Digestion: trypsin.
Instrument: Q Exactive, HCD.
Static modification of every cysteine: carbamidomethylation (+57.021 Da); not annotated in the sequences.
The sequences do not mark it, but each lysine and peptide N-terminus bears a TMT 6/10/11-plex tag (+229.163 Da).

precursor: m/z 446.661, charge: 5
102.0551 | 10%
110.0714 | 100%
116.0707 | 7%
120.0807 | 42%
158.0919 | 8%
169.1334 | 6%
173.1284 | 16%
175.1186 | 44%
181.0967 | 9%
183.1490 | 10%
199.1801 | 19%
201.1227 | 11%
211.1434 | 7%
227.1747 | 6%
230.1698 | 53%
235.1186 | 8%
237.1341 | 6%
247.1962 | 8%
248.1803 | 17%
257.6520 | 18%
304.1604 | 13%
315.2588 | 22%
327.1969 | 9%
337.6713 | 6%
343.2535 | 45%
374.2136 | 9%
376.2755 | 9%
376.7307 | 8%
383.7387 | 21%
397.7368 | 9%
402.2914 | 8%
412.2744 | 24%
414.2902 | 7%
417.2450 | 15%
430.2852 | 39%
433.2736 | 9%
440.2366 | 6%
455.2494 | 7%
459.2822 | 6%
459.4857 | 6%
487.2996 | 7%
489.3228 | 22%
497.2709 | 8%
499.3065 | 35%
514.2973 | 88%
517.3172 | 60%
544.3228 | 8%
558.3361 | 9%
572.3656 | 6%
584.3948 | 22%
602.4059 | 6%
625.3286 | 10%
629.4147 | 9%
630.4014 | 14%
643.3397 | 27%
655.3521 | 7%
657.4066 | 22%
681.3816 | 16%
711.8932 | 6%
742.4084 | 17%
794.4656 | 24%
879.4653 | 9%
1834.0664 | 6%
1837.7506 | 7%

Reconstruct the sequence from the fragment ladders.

A precursor at m/z 446.661 with charge 5+ means a neutral mass of 2228.269 Da.

For the y series, read from the C-terminus and start from water plus a proton (19.018):
y1 175.1186: +156.1008 = R
y2 304.1604: +129.0418 = E
y3 417.2450: +113.0846 = L/I
y4 514.2973: +97.0523 = P
y5 643.3397: +129.0424 = E
y6 742.4084: +99.0687 = V
y7 879.4653: +137.0569 = H
What is left from the last y ion to MH+: 1349.81 = an unread stretch

Here is the b series, read from the N-terminus and starting from a proton (1.007):
b1 343.2535: +342.2462 = L/I with the terminal +229.16
b2 430.2852: +87.0317 = S
b3 517.3172: +87.0320 = S
b4 630.4014: +113.0842 = L/I

Between the cleavages of b 630.4014 and y 879.4653, by the precursor mass: 720.42 = an unread stretch

From these steps alone: LSSL[720.42]HVEPLER. Any L could be I.

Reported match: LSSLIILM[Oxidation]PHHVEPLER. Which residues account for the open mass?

The gap of 720.42 is IILM[Oxidation]PH, calculated 720.399.
Peptide mass: 2228.255 Da (calculated).

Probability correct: 90%
Ion assignments:
102.06  immonium E
110.07  immonium H
158.09  y(1)-NH3
173.13  int(SL-CO)
175.12  y(1)
183.15  int(PL-CO)
199.18  int(LI-CO)
201.12  int(SL)
211.14  int(PL)
227.17  int(LI)
230.17  intact tag
235.12  int(PH)
237.13  int(HV)
257.65  y(4) 2+
304.16  y(2)
315.26  a(1)
343.25  b(1)
402.29  a(2)
412.27  b(2)-H2O
417.25  y(3)
430.29  b(2)
440.24  y(7) 2+
489.32  a(3)
497.27  y(4)-NH3
499.31  b(3)-H2O
514.30  y(4)
517.32  b(3)
602.41  a(4)
625.33  y(5)-H2O
630.40  b(4)
643.34  y(5)
742.41  y(6)
879.47  y(7)